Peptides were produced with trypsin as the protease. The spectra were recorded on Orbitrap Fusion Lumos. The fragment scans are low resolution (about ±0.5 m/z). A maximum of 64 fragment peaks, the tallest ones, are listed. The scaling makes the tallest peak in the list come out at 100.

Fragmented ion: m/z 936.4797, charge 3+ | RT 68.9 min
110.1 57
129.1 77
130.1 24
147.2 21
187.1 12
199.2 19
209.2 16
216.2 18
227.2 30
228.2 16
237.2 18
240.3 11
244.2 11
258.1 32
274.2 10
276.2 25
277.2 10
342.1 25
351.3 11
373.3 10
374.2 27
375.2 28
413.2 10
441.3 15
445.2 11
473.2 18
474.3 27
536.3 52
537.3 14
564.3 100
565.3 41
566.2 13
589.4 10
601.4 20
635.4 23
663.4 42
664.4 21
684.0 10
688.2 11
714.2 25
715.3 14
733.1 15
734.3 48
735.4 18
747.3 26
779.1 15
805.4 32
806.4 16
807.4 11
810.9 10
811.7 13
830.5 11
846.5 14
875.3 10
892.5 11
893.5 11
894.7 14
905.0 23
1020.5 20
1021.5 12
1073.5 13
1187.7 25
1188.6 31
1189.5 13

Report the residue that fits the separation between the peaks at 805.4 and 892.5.
The gap is 87.1, which matches serine (S), residue mass 87.0.

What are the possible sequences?
[Gln->pyro-Glu]-QLAMHVAASKPEFVKPEDVSADVVEK 99%

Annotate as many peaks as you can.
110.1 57 imm. H
129.1 77 y1-H2O
130.1 24 ?
147.2 21 y1
187.1 12 ?
199.2 19 ?
209.2 16 ?
216.2 18 ?
227.2 30 ?
228.2 16 ?
237.2 18 ?
240.3 11 ?
244.2 11 ?
258.1 32 y2-H2O
274.2 10 ?
276.2 25 y2
277.2 10 ?
342.1 25 ?
351.3 11 ?
373.3 10 ?
374.2 27 y7(2+)
375.2 28 y3
413.2 10 ?
441.3 15 ?
445.2 11 ?
473.2 18 ?
474.3 27 y4
536.3 52 a5
537.3 14 ?
564.3 100 b5
565.3 41 b5 13C
566.2 13 ?
589.4 10 y5
601.4 20 ?
635.4 23 a6
663.4 42 b6
664.4 21 b6 13C
684.0 10 ?
688.2 11 ?
714.2 25 ?
715.3 14 ?
733.1 15 ?
734.3 48 b7
735.4 18 b7 13C
747.3 26 y7
779.1 15 ?
805.4 32 b8
806.4 16 b8 13C
807.4 11 ?
810.9 10 b15(2+)
811.7 13 ?
830.5 11 ?
846.5 14 y8
875.3 10 ?
892.5 11 b9
893.5 11 ?
894.7 14 y16(2+)
905.0 23 ?
1020.5 20 b10
1021.5 12 b10 13C
1073.5 13 y10-NH3 or y20(2+)
1187.7 25 y11
1188.6 31 ?
1189.5 13 ?

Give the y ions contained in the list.
y1, y2, y3, y4, y5, y7, y8, y11 and y16.